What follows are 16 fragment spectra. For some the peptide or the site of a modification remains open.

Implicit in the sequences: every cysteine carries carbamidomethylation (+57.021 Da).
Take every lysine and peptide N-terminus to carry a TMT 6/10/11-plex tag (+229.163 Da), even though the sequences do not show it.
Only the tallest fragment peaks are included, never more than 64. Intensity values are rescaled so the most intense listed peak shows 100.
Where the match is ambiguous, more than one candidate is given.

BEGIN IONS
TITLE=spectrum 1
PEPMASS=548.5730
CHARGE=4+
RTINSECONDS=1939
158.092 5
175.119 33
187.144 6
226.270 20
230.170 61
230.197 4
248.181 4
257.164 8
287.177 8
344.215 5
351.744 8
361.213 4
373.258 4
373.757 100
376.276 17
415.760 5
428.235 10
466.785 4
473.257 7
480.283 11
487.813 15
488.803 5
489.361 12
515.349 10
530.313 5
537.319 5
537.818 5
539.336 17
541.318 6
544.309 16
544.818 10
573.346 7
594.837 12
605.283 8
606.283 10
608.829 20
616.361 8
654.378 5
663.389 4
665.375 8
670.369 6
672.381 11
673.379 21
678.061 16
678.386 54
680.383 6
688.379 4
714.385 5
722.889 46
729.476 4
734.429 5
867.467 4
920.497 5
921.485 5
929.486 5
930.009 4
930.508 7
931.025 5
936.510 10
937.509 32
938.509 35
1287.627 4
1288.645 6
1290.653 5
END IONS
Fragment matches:
* 158.092 = y(1)-NH3+
* 175.119 = y(1)+
* 230.170 = tag ion
* 344.215 = b(1)+
* 373.757 = y(4)++
* 415.760 = b(3)++
* 473.257 = b(2)+
* 480.283 = b(4)++
* 487.813 = y(6)++
* 515.349 = y(2)-NH3+
* 544.309 = b(5)++
* 573.346 = y(10)+++
* 608.829 = b(6)++
* 616.361 = y(8)++
* 665.375 = b(7)++
* 722.889 = b(8)++
* 729.476 = y(4)-NH3+
Best match: NEKEQELDTLKR as its M+1 isotope (prob. 99%)

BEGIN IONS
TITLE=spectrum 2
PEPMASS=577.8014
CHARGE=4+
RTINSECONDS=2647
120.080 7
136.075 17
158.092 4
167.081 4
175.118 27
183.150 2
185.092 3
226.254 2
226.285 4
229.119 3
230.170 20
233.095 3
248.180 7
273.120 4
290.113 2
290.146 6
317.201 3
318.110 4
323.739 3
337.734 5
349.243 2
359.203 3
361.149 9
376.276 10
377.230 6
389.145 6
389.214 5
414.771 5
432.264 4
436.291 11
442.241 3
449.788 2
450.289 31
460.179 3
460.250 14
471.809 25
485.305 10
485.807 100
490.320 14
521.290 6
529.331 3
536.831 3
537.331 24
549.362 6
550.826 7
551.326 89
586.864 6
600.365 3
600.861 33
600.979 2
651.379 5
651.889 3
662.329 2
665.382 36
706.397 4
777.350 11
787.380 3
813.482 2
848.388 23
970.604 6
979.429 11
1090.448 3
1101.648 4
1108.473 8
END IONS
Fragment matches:
* 136.075 = Y immonium
* 158.092 = y(1)-NH3+
* 175.118 = y(1)+
* 229.119 = int VE
* 230.170 = tag ion
* 273.120 = y(2)-NH3+
* 290.146 = y(2)+
* 317.201 = b(1)+
* 318.110 = int D[Dehydrated]GY
* 337.734 = b(2)++
* 389.145 = int AD[Dehydrated]GY
* 389.214 = y(3)+
* 414.771 = b(4)++
* 442.241 = y(4)-H2O+
* 450.289 = b(5)++
* 460.250 = y(4)+
* 485.807 = b(6)++
* 551.326 = b(7)++
* 600.861 = b(8)++
* 662.329 = y(6)-H2O+
* 665.382 = b(9)++
* 777.350 = y(7)+
* 848.388 = y(8)+
* 970.604 = b(6)+
* 979.429 = y(9)+
* 1101.648 = b(7)+
* 1108.473 = y(10)+
Best match: SKPGAAMVEMAD[Dehydrated]GYAVDR (prob. 75%)

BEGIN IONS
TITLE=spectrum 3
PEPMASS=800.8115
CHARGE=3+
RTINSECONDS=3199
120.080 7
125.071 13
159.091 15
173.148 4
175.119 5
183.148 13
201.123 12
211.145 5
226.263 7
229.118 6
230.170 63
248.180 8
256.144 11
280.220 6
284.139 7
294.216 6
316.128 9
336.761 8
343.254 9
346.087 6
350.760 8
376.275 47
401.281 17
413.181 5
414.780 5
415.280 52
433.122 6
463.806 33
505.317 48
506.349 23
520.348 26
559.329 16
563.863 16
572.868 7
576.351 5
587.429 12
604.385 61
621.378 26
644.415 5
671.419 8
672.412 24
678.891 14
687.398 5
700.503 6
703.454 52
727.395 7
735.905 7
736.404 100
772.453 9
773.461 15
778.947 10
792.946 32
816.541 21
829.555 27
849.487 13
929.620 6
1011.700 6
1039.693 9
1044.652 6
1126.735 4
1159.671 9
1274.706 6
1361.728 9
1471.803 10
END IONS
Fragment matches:
* 183.148 = int PI-CO
* 201.123 = int IS
* 211.145 = int PI
* 229.118 = int DL
* 230.170 = tag ion
* 294.216 = b(1)++
* 346.087 = int N[Deamidated]DD
* 350.760 = b(2)++
* 376.275 = y(1)+
* 415.280 = b(3)++
* 433.122 = int SN[Deamidated]DD
* 463.806 = b(4)++
* 505.317 = y(2)+
* 520.348 = b(5)++
* 563.863 = b(6)++
* 587.429 = b(1)+
* 604.385 = y(3)+
* 621.378 = b(7)++
* 678.891 = b(8)++
* 703.454 = y(4)+
* 727.395 = b(9)-H2O++
* 736.404 = b(9)++
* 792.946 = b(10)++
* 816.541 = y(5)+
* 829.555 = b(3)+
* 849.487 = b(11)++
* 929.620 = y(6)+
* 1011.700 = a(5)+
* 1039.693 = b(5)+
* 1044.652 = y(7)+
* 1159.671 = y(8)+
* 1274.706 = y(9)+
* 1361.728 = y(10)+
* 1471.803 = b(9)+
Best match: KLEPISN[Deamidated]DDLLVVEK (prob. 99%)

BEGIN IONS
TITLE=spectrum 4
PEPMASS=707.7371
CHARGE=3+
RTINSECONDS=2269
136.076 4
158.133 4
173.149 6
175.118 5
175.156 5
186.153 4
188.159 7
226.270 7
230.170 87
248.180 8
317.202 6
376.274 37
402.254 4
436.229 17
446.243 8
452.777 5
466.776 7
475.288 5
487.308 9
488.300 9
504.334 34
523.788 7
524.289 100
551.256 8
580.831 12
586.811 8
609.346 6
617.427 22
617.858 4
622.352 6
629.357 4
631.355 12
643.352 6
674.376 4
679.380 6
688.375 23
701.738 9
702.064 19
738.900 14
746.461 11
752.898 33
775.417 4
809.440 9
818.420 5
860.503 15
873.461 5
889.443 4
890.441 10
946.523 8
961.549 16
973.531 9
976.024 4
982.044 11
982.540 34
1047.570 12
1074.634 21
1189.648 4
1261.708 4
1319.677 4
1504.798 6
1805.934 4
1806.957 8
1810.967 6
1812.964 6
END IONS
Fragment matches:
* 230.170 = tag ion
* 317.202 = b(1)+
* 376.274 = y(1)+
* 402.254 = b(3)++
* 446.243 = b(2)+
* 466.776 = b(4)++
* 487.308 = y(2)-NH3+
* 504.334 = y(2)+
* 524.289 = b(5)++
* 580.831 = b(6)++
* 622.352 = b(7)-H2O++
* 631.355 = b(7)++
* 688.375 = b(8)++
* 701.738 = parent-H2O+++
* 702.064 = parent-NH3+++
* 746.461 = y(4)+
* 752.898 = b(9)++
* 809.440 = b(10)++
* 860.503 = y(5)+
* 873.461 = b(11)++
* 961.549 = y(6)+
* 1047.570 = b(5)+
* 1074.634 = y(7)+
* 1261.708 = b(7)+
* 1504.798 = b(9)+
Best match: SEKEN[Deamidated]LTNELQK (prob. 99%)

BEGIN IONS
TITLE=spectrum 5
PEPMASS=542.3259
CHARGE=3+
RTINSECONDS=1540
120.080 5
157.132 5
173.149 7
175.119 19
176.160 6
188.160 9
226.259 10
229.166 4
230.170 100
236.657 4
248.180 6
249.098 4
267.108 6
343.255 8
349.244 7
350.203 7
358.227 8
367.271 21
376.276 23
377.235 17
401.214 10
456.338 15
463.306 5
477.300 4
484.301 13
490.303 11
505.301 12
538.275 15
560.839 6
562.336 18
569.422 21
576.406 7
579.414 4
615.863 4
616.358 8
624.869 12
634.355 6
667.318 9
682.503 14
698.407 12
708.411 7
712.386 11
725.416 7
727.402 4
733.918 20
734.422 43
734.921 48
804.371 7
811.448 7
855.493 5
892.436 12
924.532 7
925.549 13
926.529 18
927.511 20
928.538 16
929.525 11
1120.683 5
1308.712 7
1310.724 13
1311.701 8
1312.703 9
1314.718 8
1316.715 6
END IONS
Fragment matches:
* 120.080 = F immonium
* 230.170 = tag ion
* 349.244 = a(1)+
* 367.271 = y(2)++
* 376.276 = y(1)+
* 377.235 = b(1)+
* 477.300 = a(2)+
* 505.301 = b(2)+
* 560.839 = y(7)++
* 615.863 = y(8)-H2O++
* 616.358 = y(8)-NH3++
* 624.869 = y(8)++
* 892.436 = b(7)+
Best match: FQGAGSN[Deamidated]KK (prob. 90%)

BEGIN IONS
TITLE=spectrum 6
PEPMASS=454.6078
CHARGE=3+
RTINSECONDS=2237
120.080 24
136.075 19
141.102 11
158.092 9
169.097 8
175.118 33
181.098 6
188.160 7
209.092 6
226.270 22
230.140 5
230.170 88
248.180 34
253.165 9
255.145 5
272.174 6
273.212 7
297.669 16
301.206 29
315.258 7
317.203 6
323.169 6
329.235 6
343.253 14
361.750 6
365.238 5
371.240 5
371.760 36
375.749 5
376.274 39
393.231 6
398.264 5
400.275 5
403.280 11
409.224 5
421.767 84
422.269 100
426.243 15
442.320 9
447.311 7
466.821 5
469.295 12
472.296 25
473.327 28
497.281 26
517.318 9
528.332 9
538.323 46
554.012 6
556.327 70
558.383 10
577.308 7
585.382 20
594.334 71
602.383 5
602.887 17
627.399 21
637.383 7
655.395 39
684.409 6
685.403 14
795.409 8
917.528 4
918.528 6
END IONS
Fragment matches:
* 158.092 = y(1)-NH3+
* 175.118 = y(1)+
* 230.170 = tag ion
* 255.145 = y(2)-NH3+
* 272.174 = y(2)+
* 273.212 = a(1)+
* 297.669 = y(6)++
* 301.206 = b(1)+
* 323.169 = int PAAT[Dehydrated]
* 398.264 = b(2)+
* 426.243 = y(4)+
* 469.295 = b(3)+
* 497.281 = y(5)+
* 528.332 = a(4)+
* 538.323 = b(4)-H2O+
* 556.327 = b(4)+
* 577.308 = y(6)-NH3+
* 594.334 = y(6)+
* 627.399 = a(5)+
* 637.383 = b(5)-H2O+
* 655.395 = b(5)+
Best match: APASVLPAAT[Dehydrated]PR (prob. 90%)

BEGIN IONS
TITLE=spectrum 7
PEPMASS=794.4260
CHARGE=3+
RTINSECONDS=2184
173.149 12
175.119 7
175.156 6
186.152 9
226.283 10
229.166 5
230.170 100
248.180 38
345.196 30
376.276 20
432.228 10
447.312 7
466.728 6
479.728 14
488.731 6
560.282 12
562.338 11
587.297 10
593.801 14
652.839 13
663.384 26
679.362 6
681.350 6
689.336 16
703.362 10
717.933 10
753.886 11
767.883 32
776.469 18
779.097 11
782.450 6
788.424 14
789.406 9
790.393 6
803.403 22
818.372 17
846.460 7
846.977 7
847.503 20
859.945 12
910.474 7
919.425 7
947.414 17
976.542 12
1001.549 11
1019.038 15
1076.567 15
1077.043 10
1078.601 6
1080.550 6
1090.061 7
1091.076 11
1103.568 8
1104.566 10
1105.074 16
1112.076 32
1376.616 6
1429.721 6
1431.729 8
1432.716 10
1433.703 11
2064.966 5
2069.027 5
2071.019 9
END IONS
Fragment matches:
* 230.170 = tag ion
* 345.196 = b(1)+
* 376.276 = y(1)+
* 432.228 = b(2)+
* 447.312 = y(2)+
* 560.282 = b(3)+
* 562.338 = y(3)+
* 652.839 = b(7)++
* 663.384 = y(4)+
* 703.362 = b(8)++
* 717.933 = y(9)++
* 767.883 = b(9)++
* 776.469 = y(5)+
* 782.450 = y(10)++
* 788.424 = parent-H2O+++
* 803.403 = b(10)++
* 818.372 = b(5)+
* 846.977 = y(11)++
* 847.503 = y(6)+
* 859.945 = b(11)++
* 910.474 = b(12)++
* 919.425 = a(6)+
* 947.414 = b(6)+
* 976.542 = y(7)+
* 1019.038 = y(14)++
Best match: DSQEEEKTEALTS[Formyl]AK (prob. 90%)

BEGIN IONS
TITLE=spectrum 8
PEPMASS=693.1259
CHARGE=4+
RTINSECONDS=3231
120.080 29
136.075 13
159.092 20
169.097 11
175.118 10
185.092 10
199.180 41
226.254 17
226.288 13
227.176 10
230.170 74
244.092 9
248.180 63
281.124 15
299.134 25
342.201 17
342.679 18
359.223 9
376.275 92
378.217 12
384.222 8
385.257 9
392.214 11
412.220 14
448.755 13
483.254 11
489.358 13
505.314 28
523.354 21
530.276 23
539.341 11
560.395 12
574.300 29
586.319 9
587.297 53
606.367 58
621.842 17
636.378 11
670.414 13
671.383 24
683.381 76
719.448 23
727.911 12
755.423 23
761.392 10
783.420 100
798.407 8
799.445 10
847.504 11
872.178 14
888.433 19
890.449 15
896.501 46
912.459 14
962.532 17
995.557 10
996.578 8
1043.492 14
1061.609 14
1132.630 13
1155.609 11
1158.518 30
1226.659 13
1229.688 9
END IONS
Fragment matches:
* 230.170 = tag ion
* 281.124 = int PSN-H2O
* 299.134 = int PSN
* 376.275 = y(1)+
* 412.220 = int PSNI
* 483.254 = int PSNIA
* 505.314 = y(2)+
* 530.276 = b(3)+
* 587.297 = b(4)+
* 606.367 = y(3)+
* 671.383 = y(10)-H2O++
* 719.448 = y(4)+
* 755.423 = a(6)+
* 783.420 = b(6)+
* 799.445 = y(13)-NH3++
* 847.504 = y(5)+
* 896.501 = b(7)+
* 962.532 = y(6)+
* 995.557 = b(8)+
* 1061.609 = y(7)+
* 1132.630 = y(8)+
* 1155.609 = b(9)+
Best match: QGN[Deamidated]GPVLVCAPSNIAVDQLTEK (prob. 95%)

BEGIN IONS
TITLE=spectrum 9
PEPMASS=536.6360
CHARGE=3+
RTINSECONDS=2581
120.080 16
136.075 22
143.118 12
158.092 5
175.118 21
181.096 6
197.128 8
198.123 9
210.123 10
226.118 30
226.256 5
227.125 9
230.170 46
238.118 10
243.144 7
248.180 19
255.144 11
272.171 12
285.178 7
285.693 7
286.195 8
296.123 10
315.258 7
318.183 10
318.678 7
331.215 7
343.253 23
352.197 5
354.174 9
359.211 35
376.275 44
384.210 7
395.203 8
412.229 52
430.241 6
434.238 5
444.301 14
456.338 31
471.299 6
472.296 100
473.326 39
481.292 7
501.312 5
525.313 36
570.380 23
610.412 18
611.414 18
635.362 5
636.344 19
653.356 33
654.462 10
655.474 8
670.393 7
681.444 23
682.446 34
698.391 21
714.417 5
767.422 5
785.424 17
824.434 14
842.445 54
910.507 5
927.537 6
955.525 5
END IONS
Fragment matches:
* 158.092 = y(1)-NH3+
* 175.118 = y(1)+
* 181.096 = int T[Dehydrated]P
* 230.170 = tag ion
* 238.118 = int GT[Dehydrated]P
* 255.144 = y(2)-NH3+
* 272.171 = y(2)+
* 318.183 = y(6)-H2O++
* 318.678 = y(6)-NH3++
* 331.215 = a(1)+
* 359.211 = b(1)+
* 395.203 = y(4)-NH3+
* 412.229 = y(4)+
* 444.301 = a(2)+
* 472.296 = b(2)+
* 525.313 = y(5)+
* 635.362 = y(6)-H2O+
* 636.344 = y(6)-NH3+
* 670.393 = a(4)+
* 698.391 = b(4)+
* 785.424 = b(5)+
* 824.434 = b(6)-H2O+
* 842.445 = b(6)+
* 910.507 = y(9)+
* 927.537 = a(7)+
* 955.525 = b(7)+
Best match: ELPESGIQLGT[Dehydrated]PR (prob. 90%)

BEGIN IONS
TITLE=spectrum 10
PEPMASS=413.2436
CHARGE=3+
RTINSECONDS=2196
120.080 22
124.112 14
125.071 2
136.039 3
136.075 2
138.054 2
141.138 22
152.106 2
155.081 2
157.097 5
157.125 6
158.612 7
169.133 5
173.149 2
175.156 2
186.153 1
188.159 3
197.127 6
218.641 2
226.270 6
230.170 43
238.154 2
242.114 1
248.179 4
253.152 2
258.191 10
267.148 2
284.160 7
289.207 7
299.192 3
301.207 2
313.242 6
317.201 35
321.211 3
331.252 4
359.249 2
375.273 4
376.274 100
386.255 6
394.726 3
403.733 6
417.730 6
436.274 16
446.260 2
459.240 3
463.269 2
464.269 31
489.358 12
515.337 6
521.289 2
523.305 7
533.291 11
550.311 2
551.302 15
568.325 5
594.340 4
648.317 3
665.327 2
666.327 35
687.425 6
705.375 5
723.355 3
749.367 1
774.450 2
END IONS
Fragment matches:
* 120.080 = F immonium
* 169.133 = int T[Dehydrated]L-CO
* 197.127 = int T[Dehydrated]L
* 230.170 = tag ion
* 289.207 = a(1)+
* 317.201 = b(1)+
* 359.249 = y(1)-NH3+
* 376.274 = y(1)+
* 436.274 = a(2)+
* 446.260 = b(2)-H2O+
* 464.269 = b(2)+
* 489.358 = y(2)+
* 523.305 = a(3)+
* 533.291 = b(3)-H2O+
* 551.302 = b(3)+
* 648.317 = b(4)-H2O+
* 666.327 = b(4)+
* 687.425 = y(4)+
* 749.367 = b(5)+
* 774.450 = y(5)+
Best match: SFSDT[Dehydrated]LK (prob. 90%)

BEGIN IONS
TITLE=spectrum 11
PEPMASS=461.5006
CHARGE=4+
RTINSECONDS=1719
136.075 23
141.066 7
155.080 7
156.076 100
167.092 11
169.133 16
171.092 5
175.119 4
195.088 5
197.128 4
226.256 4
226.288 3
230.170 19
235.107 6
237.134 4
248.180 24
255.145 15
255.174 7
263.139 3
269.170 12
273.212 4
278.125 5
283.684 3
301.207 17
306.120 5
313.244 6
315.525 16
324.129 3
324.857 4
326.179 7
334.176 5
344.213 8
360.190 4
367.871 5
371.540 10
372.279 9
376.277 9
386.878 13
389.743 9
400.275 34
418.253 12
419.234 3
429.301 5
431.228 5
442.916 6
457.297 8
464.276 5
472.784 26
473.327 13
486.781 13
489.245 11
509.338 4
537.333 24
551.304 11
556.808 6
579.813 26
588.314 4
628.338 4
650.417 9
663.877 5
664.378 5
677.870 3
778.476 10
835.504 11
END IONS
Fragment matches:
* 136.075 = Y immonium
* 155.080 = int GP
* 156.076 = y(1)+
* 167.092 = int GH-CO
* 169.133 = int PV-CO
* 195.088 = int GH
* 197.128 = int PV
* 230.170 = tag ion
* 235.107 = int YA
* 237.134 = y(2)-H2O+
* 255.145 = y(2)+
* 263.139 = int VY
* 269.170 = b(3)++
* 273.212 = a(1)+
* 301.207 = b(1)+
* 306.120 = int GHE-H2O
* 324.129 = int GHE
* 324.857 = b(7)+++
* 326.179 = y(3)+
* 334.176 = int VYA
* 360.190 = int PVY
* 367.871 = b(8)+++
* 372.279 = a(2)+
* 386.878 = b(9)+++
* 389.743 = b(5)++
* 400.275 = b(2)+
* 418.253 = b(6)++
* 419.234 = b(10)+++
* 431.228 = int PVYA
* 486.781 = b(7)++
* 489.245 = y(4)+
* 509.338 = a(3)+
* 537.333 = b(3)+
* 551.304 = b(8)++
* 579.813 = b(9)++
* 588.314 = y(5)+
* 628.338 = b(10)++
* 650.417 = b(4)+
* 677.870 = b(11)++
* 778.476 = b(5)+
* 835.504 = b(6)+
Best match: AVHLQGHEGPVYAVH (prob. 99%)

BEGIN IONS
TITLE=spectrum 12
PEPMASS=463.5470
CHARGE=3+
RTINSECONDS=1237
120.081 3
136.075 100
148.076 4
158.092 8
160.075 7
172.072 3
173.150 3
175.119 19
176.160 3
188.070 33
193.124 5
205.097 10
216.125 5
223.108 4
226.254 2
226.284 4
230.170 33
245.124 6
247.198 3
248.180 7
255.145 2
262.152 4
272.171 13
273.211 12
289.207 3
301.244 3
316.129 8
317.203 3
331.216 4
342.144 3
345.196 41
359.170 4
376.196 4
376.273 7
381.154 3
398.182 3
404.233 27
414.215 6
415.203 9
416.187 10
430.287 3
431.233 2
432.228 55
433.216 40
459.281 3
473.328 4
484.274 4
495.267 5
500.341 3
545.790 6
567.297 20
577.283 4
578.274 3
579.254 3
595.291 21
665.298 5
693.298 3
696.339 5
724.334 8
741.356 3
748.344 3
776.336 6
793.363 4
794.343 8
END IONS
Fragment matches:
* 136.075 = Y immonium
* 158.092 = y(1)-NH3+
* 172.072 = int GN
* 175.119 = y(1)+
* 230.170 = tag ion
* 245.124 = y(2)-NH3+
* 262.152 = y(2)+
* 317.203 = a(1)+
* 345.196 = b(1)+
* 359.170 = y(3)-NH3+
* 376.196 = y(3)+
* 404.233 = a(2)+
* 414.215 = b(2)-H2O+
* 415.203 = y(4)-H2O+
* 416.187 = y(4)-NH3+
* 432.228 = b(2)+
* 433.216 = y(4)+
* 567.297 = a(3)+
* 577.283 = b(3)-H2O+
* 578.274 = y(5)-H2O+
* 579.254 = y(5)-NH3+
* 595.291 = b(3)+
* 665.298 = y(6)+
* 696.339 = a(4)+
* 724.334 = b(4)+
* 776.336 = y(7)-H2O+
* 793.363 = b(5)+
* 794.343 = y(7)+
Best match: DSYES[Dehydrated]YGNSR (prob. 90%)

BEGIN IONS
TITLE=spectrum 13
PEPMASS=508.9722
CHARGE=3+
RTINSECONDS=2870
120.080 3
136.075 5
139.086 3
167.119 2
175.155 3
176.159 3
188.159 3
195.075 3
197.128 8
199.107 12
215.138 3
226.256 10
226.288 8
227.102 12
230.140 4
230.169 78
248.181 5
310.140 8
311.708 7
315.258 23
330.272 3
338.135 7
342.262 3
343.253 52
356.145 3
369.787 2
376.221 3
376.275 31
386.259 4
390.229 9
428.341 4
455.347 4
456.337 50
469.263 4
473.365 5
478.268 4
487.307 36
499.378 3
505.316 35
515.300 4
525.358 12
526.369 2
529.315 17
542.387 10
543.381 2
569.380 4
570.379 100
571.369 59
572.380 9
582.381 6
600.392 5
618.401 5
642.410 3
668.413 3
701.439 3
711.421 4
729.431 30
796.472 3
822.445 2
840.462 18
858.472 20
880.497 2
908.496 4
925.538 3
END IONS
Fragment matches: nothing assigned
Best match: unidentified

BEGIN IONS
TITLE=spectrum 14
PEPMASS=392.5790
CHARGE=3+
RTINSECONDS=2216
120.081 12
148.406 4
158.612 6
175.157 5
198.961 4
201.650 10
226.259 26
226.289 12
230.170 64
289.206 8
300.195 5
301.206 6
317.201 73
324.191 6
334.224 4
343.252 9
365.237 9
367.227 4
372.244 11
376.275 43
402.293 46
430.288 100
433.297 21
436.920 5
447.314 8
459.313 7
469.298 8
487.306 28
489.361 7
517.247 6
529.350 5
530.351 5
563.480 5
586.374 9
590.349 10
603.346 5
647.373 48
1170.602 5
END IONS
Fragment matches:
* 230.170 = tag ion
* 289.206 = a(1)+
* 317.201 = b(1)+
* 324.191 = y(4)++
* 376.275 = y(1)+
* 402.293 = a(2)+
* 430.288 = b(2)+
* 459.313 = y(2)+
* 529.350 = b(3)+
* 586.374 = b(4)+
* 590.349 = y(3)+
* 647.373 = y(4)+
Best match: SIVGMT[Dehydrated]K (prob. 90%)

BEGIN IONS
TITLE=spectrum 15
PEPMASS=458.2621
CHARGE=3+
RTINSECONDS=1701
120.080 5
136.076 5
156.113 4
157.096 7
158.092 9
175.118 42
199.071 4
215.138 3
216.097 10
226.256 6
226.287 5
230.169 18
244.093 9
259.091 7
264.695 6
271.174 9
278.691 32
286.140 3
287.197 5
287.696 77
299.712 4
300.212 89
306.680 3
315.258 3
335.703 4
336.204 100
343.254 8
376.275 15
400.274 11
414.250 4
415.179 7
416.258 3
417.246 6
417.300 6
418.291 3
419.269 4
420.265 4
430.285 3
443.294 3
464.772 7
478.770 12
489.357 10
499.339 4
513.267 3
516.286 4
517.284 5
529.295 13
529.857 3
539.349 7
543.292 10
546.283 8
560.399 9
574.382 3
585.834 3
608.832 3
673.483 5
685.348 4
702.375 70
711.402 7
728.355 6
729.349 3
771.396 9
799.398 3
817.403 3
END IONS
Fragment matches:
* 157.096 = int GV
* 158.092 = y(1)-NH3+
* 175.118 = y(1)+
* 230.169 = tag ion
* 259.091 = int EE
* 271.174 = y(2)-NH3+
* 278.691 = b(3)++
* 286.140 = int GVE
* 315.258 = a(1)+
* 336.204 = b(4)++
* 343.254 = b(1)+
* 400.274 = b(2)+
* 414.250 = b(6)++
* 415.179 = int GVEE
* 417.246 = y(3)+
* 478.770 = b(7)++
* 539.349 = b(3)-NH3+
* 543.292 = b(8)++
* 546.283 = y(4)+
* 685.348 = y(6)-NH3+
* 702.375 = y(6)+
* 711.402 = b(5)-NH3+
* 799.398 = y(7)-H2O+
* 817.403 = y(7)+
Best match: LGRN[Deamidated]GVEEIR (prob. 99%)

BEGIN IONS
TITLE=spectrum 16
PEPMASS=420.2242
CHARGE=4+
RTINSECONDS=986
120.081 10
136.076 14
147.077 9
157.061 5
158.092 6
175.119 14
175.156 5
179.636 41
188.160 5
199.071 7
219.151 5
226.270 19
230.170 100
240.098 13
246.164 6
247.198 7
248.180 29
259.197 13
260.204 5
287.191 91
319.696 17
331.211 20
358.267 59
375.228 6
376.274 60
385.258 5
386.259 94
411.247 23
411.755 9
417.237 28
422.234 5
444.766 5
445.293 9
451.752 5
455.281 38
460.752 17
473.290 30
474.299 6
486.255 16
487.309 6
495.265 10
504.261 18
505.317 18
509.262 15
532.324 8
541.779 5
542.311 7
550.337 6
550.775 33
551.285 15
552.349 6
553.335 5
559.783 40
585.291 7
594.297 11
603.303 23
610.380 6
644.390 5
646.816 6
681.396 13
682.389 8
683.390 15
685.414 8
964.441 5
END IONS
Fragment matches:
* 157.061 = int S[Dehydrated]S
* 199.071 = int ES[Dehydrated]
* 230.170 = tag ion
* 259.197 = a(1)+
* 287.191 = b(1)+
* 331.211 = y(3)++
* 358.267 = a(2)+
* 376.274 = y(1)+
* 386.259 = b(2)+
* 417.237 = y(5)++
* 445.293 = a(3)+
* 451.752 = y(6)-H2O++
* 455.281 = b(3)-H2O+
* 460.752 = y(6)++
* 473.290 = b(3)+
* 486.255 = y(7)-H2O++
* 487.309 = y(2)-H2O+
* 495.265 = y(7)++
* 505.317 = y(2)+
* 542.311 = b(4)-H2O+
* 550.775 = y(8)-H2O++
* 559.783 = y(8)++
* 594.297 = y(9)-H2O++
* 603.303 = y(9)++
* 644.390 = y(3)-NH3+
* 646.816 = y(10)++
Best match: GVSSES[Dehydrated]SGDREK (prob. 50%); alternatively GVSSE[Dehydrated]SSGDREK (prob. 15%); alternatively GVSS[Dehydrated]ESSGDREK (prob. 15%); alternatively GVSSESS[Dehydrated]GDREK (prob. 10%)

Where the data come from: The sample comes from Homo sapiens. Cell pellets lysed in SDT buffer, FASP trypsin digestion, TMT 6-plex labelling, high-pH reverse-phase fractionation, nanoLC C18 separation, Orbitrap data-dependent top10 HCD acquisition in positive mode. Recorded for this sample: strain: SaOS-2; material: osteosarcoma cells; tmt mix: MST4 overexpression and empty vector control, three replicates each. Proteolysis was carried out with trypsin. Spectra were acquired by HCD fragmentation; the instrument was Orbitrap Fusion.